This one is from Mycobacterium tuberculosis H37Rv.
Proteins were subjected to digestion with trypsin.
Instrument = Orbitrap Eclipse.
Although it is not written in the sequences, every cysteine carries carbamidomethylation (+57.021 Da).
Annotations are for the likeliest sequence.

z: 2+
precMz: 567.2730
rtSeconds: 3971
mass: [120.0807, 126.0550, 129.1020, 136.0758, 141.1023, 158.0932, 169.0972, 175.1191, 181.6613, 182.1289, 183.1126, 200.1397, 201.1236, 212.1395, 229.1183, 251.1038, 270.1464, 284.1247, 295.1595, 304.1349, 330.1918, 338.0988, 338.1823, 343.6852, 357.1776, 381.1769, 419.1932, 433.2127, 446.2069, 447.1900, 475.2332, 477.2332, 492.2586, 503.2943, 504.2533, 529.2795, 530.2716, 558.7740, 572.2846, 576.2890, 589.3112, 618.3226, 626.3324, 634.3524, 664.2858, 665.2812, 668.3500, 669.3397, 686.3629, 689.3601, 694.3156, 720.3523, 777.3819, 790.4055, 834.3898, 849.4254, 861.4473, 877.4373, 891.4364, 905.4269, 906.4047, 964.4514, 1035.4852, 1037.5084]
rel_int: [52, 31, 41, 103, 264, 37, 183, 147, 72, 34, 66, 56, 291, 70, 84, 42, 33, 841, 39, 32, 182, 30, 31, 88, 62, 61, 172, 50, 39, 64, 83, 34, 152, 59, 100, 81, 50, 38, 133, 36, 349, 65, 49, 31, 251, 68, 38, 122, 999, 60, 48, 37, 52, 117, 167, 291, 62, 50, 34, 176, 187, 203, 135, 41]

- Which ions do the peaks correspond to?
  y1 175.1191, y5 504.2533, y6 664.2858, y8 834.3898, y9 905.4269, b2 229.1183, b4 357.1776, y1-NH3 158.0932, a2 201.1236

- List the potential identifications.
  DIAGICSANGR
Chance of being right: 0.99
Lower-ranked matches: -